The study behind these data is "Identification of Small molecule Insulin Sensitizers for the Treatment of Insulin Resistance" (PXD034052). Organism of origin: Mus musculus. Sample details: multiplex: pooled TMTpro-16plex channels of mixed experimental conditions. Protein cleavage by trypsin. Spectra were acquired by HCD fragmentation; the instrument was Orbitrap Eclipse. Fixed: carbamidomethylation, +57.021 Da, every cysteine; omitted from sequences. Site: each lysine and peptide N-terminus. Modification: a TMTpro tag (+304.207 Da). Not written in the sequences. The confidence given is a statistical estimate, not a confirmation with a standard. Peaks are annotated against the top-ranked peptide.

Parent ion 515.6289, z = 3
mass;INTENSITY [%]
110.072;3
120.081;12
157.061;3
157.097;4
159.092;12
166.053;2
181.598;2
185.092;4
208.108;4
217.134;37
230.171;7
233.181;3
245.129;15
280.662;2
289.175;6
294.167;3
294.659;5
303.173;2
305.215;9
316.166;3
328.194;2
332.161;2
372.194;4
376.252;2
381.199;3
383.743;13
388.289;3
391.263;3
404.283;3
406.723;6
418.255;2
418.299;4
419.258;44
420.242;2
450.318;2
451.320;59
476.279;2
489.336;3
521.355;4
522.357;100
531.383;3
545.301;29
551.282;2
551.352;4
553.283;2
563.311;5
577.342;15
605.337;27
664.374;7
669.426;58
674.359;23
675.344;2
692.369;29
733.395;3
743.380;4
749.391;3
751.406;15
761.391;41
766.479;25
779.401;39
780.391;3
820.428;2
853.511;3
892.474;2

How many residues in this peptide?
It has 8 residues.

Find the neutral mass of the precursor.
The calculation (m/z − 1.00728) × 3 returns 1543.865 Da.

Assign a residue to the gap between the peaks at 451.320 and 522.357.
The gap equals 71.037 and corresponds to alanine (A), which has a residue mass of 71.037.

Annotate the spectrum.
  120.081 imm(F)
  157.097 internal SP-CO
  159.092 imm(W)
  185.092 internal SP
  217.134 internal PF-CO
  245.129 internal PF
  305.215 tag ion
  316.166 internal PFA
  332.161 internal SPF
  383.743 y4++
  391.263 a1
  418.255 y5-H2O++
  419.258 b1
  451.320 y1
  522.357 y2
  577.342 a2
  605.337 b2
  664.374 a3
  669.426 y3
  674.359 b3-H2O
  675.344 b3-NH3
  692.369 b3
  751.406 a4
  761.391 b4-H2O
  766.479 y4
  779.401 b4
  853.511 y5

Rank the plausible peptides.
NWSSPFAK
Probability correct: 0.99

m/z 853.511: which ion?
It is y5 at m/z 853.511: the last 5 residues (SPFAK), charge 1+.

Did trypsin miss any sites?
No missed cleavages.